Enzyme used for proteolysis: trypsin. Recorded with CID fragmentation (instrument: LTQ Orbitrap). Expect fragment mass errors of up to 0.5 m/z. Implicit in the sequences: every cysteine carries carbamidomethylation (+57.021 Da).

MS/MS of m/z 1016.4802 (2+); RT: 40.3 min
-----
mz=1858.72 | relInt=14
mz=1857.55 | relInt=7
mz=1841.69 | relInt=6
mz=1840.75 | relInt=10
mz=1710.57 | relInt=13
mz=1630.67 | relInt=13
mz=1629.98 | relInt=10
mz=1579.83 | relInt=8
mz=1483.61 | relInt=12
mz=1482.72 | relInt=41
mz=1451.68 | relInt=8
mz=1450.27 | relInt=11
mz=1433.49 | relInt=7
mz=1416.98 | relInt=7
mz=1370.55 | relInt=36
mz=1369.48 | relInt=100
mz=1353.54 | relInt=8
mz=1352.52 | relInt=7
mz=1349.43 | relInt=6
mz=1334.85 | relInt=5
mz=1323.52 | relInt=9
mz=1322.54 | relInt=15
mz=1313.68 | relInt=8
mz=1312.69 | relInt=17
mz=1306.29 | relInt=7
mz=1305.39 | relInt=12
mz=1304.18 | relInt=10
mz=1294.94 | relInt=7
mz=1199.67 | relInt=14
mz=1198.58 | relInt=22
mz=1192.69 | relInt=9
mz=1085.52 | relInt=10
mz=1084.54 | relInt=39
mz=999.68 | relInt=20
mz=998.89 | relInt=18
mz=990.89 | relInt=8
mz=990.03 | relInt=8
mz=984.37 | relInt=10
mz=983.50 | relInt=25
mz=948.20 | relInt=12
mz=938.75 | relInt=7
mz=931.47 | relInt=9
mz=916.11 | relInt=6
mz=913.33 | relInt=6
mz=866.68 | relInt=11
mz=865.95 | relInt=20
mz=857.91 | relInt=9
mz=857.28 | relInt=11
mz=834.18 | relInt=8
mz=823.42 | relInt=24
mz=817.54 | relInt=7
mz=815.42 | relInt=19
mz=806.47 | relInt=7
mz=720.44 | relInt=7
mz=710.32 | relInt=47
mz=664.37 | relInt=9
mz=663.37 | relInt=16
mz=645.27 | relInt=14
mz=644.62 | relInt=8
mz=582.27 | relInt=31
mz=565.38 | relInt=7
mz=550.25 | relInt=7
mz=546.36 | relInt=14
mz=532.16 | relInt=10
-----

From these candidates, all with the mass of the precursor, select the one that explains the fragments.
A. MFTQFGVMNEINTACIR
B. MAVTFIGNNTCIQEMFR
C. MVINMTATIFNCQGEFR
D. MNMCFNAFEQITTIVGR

The answer is B.

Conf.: near certain
Ion assignments:
* 1369.48 = y11
* 710.32 = y5
* 1482.72 = y12
* 1084.54 = y8
* 1370.55 = y11 13C
* 582.27 = y4
* 983.50 = y7
* 823.42 = y6
* 1198.58 = y9
* 865.95 = y14^2+
* 815.42 = y13^2+
* 1312.69 = y10
* 663.37 = b6
* 1322.54 = b12
* 1199.67 = y9 13C
* 645.27 = b6-H2O
* 1483.61 = y12 13C
* 1840.75 = b16-NH3
* 532.16 = b5-H2O
* 984.37 = y7 13C
* 1085.52 = y8 13C
* 931.47 = b9-NH3
* 1323.52 = b12 13C
* 664.37 = b6 13C
* 1579.83 = b14
* 1313.68 = y10 13C
* 720.44 = b7
* 550.25 = b5
* 565.38 = y4-NH3
* 1352.52 = y11-NH3
* 817.54 = b8-NH3
* 1841.69 = b16-NH3 13C